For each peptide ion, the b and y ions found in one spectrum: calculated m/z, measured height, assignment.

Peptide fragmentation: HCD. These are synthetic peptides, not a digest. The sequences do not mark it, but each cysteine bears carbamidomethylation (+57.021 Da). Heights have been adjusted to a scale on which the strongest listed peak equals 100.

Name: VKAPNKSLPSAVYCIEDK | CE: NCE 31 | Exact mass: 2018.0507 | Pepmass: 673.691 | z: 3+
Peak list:
• peak 147.113 12 (y1)
• peak 228.171 38 (b2)
• peak 262.140 20 (y2)
• peak 299.208 18 (b3)
• peak 391.182 19 (y3)
• peak 414.184 13 (y6++)
• peak 419.761 5 (b8++)
• peak 468.287 4 (b9++)
• peak 504.266 17 (y4)
• peak 547.322 8 (b11++)
• peak 591.279 73 (y10++)
• peak 596.856 7 (b12++)
• peak 638.398 5 (b6)
• peak 664.297 51 (y5)
• peak 827.360 100 (y6)
• peak 838.515 55 (b8)
• peak 860.932 19 (y15++)
• peak 896.451 14 (y16++)
• peak 926.429 52 (y7)
• peak 997.466 42 (y8)
• peak 1084.498 47 (y9)
• peak 1093.636 10 (b11)
• peak 1181.551 68 (y10)
• peak 1192.705 4 (b12)

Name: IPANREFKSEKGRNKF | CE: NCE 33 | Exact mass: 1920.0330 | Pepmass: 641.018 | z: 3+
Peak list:
• peak 211.144 4 (b2)
• peak 375.224 6 (y6++)
• peak 478.769 4 (b8++)
• peak 483.262 23 (y8++)
• peak 522.285 4 (b9++)
• peak 547.309 4 (y9++)
• peak 586.807 4 (b10++)
• peak 620.844 9 (y10++)
• peak 621.347 21 (y5)
• peak 650.854 6 (b11++)
• peak 681.368 6 (b6)
• peak 749.442 15 (y6)
• peak 814.437 2 (b14++)
• peak 820.437 6 (y13++)
• peak 828.436 2 (b7)
• peak 855.955 36 (y14++)
• peak 878.484 9 (y7)
• peak 904.482 100 (y15++)
• peak 956.531 8 (b8)
• peak 965.516 17 (y8)

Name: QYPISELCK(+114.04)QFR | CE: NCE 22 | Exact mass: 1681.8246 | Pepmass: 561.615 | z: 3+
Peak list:
• peak 175.119 4 (y1)
• peak 292.129 14 (b2)
• peak 322.187 3 (y2)
• peak 346.696 2 (y4++)
• peak 426.711 6 (y5++)
• peak 450.246 5 (y3)
• peak 483.253 6 (y6++)
• peak 547.774 3 (y7++)
• peak 591.290 23 (y8++)
• peak 647.832 11 (y9++)
• peak 692.384 6 (y4)
• peak 696.359 100 (y10++)
• peak 777.890 4 (y11++)
• peak 852.414 7 (y5)
• peak 965.499 2 (y6)
• peak 1181.573 2 (y8)

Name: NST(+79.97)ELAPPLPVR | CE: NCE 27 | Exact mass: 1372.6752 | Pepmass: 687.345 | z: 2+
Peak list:
• peak 175.119 2 (y1)
• peak 202.082 2 (b2)
• peak 339.719 6 (y6++)
• peak 371.240 9 (y3)
• peak 383.096 3 (b3)
• peak 512.139 12 (b4)
• peak 581.377 3 (y5)
• peak 625.223 8 (b5)
• peak 678.430 100 (y6)
• peak 696.260 4 (b6)
• peak 749.467 38 (y7)
• peak 862.551 13 (y8)
• peak 991.594 6 (y9)
• peak 1003.450 2 (b9)

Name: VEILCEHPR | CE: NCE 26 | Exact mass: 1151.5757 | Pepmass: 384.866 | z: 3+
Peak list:
• peak 175.119 5 (y1)
• peak 205.119 1 (y3++)
• peak 229.118 31 (b2)
• peak 272.172 47 (y2)
• peak 342.202 1 (b3)
• peak 349.656 32 (y5++)
• peak 406.198 60 (y6++)
• peak 409.231 26 (y3)
• peak 462.740 26 (y7++)
• peak 527.261 12 (y8++)
• peak 538.273 34 (y4)
• peak 698.304 100 (y5)
• peak 811.388 57 (y6)

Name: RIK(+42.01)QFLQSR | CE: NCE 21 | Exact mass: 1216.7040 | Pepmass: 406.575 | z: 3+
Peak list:
• peak 175.119 3 (y1)
• peak 195.608 2 (y3++)
• peak 220.653 10 (b3++)
• peak 252.150 7 (y4++)
• peak 262.151 15 (y2)
• peak 270.192 4 (b2)
• peak 284.682 25 (b4++)
• peak 325.685 4 (y5++)
• peak 358.216 13 (b5++)
• peak 390.210 100 (y3)
• peak 414.758 2 (b6++)
• peak 440.298 28 (b3)
• peak 474.767 1 (y7++)
• peak 503.294 60 (y4)
• peak 568.357 66 (b4)
• peak 650.362 36 (y5)
• peak 715.425 50 (b5)
• peak 778.421 5 (y6)
• peak 828.509 4 (b6)

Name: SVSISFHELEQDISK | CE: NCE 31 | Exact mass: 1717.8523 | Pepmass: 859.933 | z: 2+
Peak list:
• peak 147.113 34 (y1)
• peak 187.108 52 (b2)
• peak 234.145 100 (y2)
• peak 274.140 63 (b3)
• peak 347.229 28 (y3)
• peak 462.256 9 (y4)
• peak 549.775 31 (y9++)
• peak 590.314 27 (y5)
• peak 623.309 18 (y10++)
• peak 666.825 45 (y11++)
• peak 719.357 24 (y6)
• peak 723.367 31 (y12++)
• peak 758.383 29 (b7)
• peak 766.883 98 (y13++)
• peak 832.441 41 (y7)
• peak 887.426 47 (b8)
• peak 961.484 68 (y8)
• peak 1000.510 25 (b9)
• peak 1098.543 76 (y9)
• peak 1129.552 26 (b10)
• peak 1245.611 32 (y10)
• peak 1257.611 8 (b11)
• peak 1332.643 69 (y11)
• peak 1372.638 46 (b12)
• peak 1532.759 9 (y13)

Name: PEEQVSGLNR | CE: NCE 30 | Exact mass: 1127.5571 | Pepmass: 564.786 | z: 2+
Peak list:
• peak 175.119 9 (y1)
• peak 227.103 64 (b2)
• peak 289.162 6 (y2)
• peak 356.145 36 (b3)
• peak 402.246 2 (y3)
• peak 459.267 33 (y4)
• peak 484.204 31 (b4)
• peak 546.299 85 (y5)
• peak 583.272 10 (b5)
• peak 645.368 51 (y6)
• peak 670.304 3 (b6)
• peak 773.426 42 (y7)
• peak 902.469 100 (y8)
• peak 1031.512 54 (y9)

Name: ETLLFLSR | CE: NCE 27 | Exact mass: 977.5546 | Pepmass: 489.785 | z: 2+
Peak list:
• peak 175.119 3 (y1)
• peak 231.098 8 (b2)
• peak 261.655 1 (y4++)
• peak 262.151 15 (y2)
• peak 318.197 3 (y5++)
• peak 344.182 7 (b3)
• peak 374.739 1 (y6++)
• peak 375.235 40 (y3)
• peak 457.266 2 (b4)
• peak 522.303 100 (y4)
• peak 635.388 45 (y5)
• peak 748.472 26 (y6)
• peak 849.519 2 (y7)

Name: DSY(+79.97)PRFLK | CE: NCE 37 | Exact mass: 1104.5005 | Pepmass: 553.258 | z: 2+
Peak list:
• peak 147.113 24 (y1)
• peak 203.066 8 (b2)
• peak 260.197 6 (y2)
• peak 330.713 6 (y5++)
• peak 350.129 2 (b5++)
• peak 407.265 4 (y3)
• peak 446.096 2 (b3)
• peak 452.228 8 (y6++)
• peak 495.744 12 (y7++)
• peak 563.366 4 (y4)
• peak 660.419 100 (y5)
• peak 699.250 7 (b5)
• peak 846.318 12 (b6)
• peak 903.449 15 (y6)
• peak 959.402 8 (b7)
• peak 990.481 2 (y7)